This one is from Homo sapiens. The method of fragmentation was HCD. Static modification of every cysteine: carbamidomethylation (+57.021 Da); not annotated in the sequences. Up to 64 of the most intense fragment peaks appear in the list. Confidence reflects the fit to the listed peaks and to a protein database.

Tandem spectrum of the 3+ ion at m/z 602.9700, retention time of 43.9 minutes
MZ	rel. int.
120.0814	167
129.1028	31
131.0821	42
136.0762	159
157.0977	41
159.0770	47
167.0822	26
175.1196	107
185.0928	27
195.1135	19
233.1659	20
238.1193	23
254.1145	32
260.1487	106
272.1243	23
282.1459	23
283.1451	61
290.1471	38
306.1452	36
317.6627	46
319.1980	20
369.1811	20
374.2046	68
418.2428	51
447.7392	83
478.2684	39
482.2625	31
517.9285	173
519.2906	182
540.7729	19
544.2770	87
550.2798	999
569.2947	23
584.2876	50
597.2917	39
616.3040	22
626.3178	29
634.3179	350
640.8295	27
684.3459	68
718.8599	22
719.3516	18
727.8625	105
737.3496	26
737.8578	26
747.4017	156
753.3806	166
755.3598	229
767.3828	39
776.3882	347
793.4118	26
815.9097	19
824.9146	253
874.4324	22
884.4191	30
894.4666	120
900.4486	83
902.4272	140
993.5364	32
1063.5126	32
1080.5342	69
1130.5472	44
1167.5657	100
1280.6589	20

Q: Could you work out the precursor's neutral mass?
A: It comes to 1805.888 Da, via (m/z − 1.00728) × 3.

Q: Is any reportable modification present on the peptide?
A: Nope.

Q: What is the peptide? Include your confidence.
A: ASPPSSLSGEFLDTKDR
Certainty: confident, 99%

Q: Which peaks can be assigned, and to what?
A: 120.08 imm. F, 131.08 a2+, 157.10 int. SP-CO, 159.08 b2+, 167.08 int. SP-H2O, 175.12 y1+, 185.09 int. SP, 195.11 int. PP, 238.12 b3-H2O+, 254.11 int. PSS-H2O, 260.15 y4++, 272.12 int. PSS, 282.15 int. SPP, 290.15 y2+, 317.66 y5++, 369.18 int. SPPS, 374.20 y6++, 418.24 y3+, 447.74 y7++, 482.26 int. PPSSL, 517.93 y14+++, 519.29 y4+, 540.77 y9++, 550.28 y15+++, 569.29 int. PPSSLS, 584.29 y10++, 597.29 precursor-NH3+++, 616.30 y5-H2O+, 634.32 y5+, 640.83 y11++, 684.35 y12++, 718.86 y13-H2O++, 719.35 y13-NH3++, 727.86 y13++, 747.40 y6+, 767.38 y14-H2O++, 776.39 y14++, 815.91 y15-H2O++, 824.91 y15++, 894.47 y7+, 1063.51 y9-NH3+, 1080.53 y9+, 1167.57 y10+, 1280.66 y11+